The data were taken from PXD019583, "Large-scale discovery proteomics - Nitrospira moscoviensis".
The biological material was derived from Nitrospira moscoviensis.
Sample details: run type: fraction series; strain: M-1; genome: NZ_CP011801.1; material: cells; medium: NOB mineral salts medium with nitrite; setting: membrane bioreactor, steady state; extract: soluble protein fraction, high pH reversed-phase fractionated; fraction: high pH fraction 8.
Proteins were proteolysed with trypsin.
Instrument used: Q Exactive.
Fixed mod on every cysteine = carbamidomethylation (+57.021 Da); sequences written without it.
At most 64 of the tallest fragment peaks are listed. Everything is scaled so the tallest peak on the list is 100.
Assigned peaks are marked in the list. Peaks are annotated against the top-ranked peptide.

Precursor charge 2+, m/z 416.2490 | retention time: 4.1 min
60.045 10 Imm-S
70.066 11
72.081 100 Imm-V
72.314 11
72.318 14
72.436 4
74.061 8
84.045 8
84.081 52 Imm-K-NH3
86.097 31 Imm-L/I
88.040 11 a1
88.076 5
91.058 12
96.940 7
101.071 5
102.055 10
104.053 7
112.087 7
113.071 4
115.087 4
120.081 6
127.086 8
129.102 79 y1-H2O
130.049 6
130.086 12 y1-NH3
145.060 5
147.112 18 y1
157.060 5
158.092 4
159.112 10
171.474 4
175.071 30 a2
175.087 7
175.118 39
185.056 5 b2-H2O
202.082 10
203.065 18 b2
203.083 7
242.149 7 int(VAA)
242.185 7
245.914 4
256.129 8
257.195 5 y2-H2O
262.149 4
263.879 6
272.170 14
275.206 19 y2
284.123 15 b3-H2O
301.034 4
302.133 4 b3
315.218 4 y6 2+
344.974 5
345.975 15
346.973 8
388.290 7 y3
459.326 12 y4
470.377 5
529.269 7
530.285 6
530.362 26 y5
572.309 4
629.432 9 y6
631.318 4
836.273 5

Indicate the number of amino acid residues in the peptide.
Peptide length = 8 residues.

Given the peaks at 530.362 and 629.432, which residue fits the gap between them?
Measured gap 99.070 versus residue mass 99.068: a match to valine (V).

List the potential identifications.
{"DSVAAIKK": 0.99}